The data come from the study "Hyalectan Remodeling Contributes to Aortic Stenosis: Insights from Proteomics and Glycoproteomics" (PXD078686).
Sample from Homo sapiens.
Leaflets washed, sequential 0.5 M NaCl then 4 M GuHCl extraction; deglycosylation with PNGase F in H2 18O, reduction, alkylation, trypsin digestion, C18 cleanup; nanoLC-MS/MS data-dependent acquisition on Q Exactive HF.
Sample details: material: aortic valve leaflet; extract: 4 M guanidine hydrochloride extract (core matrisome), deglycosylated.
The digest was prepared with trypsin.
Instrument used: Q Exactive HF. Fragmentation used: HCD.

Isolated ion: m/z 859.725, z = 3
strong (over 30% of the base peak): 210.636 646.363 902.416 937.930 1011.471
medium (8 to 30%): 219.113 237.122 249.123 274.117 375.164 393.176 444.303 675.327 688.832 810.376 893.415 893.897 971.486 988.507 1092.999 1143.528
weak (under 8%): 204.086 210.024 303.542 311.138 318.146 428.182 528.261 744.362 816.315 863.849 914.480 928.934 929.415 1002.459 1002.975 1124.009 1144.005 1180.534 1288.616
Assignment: GSFTYFAPSNEAW[+15.9949]DNLDSDIRR (35%); alternatively other (65%)
Observed mass: 2576.153 Da
Peak identities:
- 219.113: int FA
- 249.123: int FT
- 274.117: b3-H2O
- 311.138: int YF
- 375.164: b4-H2O
- 393.176: b4
- 444.303: y3
- 646.363: y5
- 688.832: y11++
- 744.362: y6-NH3
- 810.376: y13++
- 893.415: y15-H2O++
- 893.897: y15-NH3++
- 902.416: y15++
- 928.934: y16-H2O++
- 929.415: y16-NH3++
- 937.930: y16++
- 971.486: y8-NH3
- 988.507: y8
- 1002.459: y17-H2O++
- 1011.471: y17++
- 1092.999: y18++
- 1143.528: y19++